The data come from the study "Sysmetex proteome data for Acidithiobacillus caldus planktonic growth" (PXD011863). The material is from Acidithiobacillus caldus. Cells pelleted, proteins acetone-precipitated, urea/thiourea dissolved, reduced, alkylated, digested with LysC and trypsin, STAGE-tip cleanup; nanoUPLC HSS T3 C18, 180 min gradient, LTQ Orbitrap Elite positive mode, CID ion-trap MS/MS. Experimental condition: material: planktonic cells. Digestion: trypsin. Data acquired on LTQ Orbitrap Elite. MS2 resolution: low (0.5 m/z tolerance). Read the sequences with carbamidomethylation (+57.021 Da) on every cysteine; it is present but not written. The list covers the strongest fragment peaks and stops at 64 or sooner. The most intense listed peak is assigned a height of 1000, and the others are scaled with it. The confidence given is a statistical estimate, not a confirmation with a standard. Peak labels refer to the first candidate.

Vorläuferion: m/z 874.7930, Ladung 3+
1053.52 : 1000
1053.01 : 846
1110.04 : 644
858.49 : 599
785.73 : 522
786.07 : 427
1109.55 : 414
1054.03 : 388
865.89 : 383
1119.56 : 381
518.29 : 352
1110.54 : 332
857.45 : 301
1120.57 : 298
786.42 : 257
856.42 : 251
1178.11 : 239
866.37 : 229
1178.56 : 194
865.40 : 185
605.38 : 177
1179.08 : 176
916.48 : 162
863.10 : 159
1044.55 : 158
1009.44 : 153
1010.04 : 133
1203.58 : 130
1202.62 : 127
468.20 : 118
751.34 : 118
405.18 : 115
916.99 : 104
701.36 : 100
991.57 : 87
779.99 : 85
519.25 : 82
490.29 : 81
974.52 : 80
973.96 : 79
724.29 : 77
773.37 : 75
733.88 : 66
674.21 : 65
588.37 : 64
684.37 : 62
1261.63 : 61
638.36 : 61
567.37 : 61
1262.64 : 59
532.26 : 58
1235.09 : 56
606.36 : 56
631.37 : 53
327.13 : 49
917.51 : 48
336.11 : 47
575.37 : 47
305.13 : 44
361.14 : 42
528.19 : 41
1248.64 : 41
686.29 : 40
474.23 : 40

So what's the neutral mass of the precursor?
2621.357 Da = 3 × (m/z − 1.00728).

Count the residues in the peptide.
The peptide is 25 residues long.

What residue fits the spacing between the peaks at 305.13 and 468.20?
The interval measures 163.07 and matches tyrosine (Y), residue mass 163.06.

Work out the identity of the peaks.
y20^2+ 1053.52, y21^2+ 1110.04, y22^3+ 785.73, y10 1119.56, b5 518.29, y10 M+1 1120.57, y22^2+ 1178.11, b17^2+ 865.40, b6 605.38, y17^2+ 916.48, y19^2+ 1009.44, y4 468.20, b4 405.18, b10 991.57, b5 M+1 519.25, a5 490.29, y18^2+ 973.96, b13 1261.63, y6 638.36, b13 M+1 1262.64, b6 M+1 606.36, b13^2+ 631.37, y3 305.13

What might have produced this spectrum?
GPIHISADSLAAQNKPQQQAVYTGK
Estimated probability: 0.99

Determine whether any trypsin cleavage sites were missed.
The peptide contains none.

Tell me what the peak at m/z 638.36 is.
The peak at m/z 638.36 is the ion y6, which here means the last 6 residues (AVYTGK), charge 1+.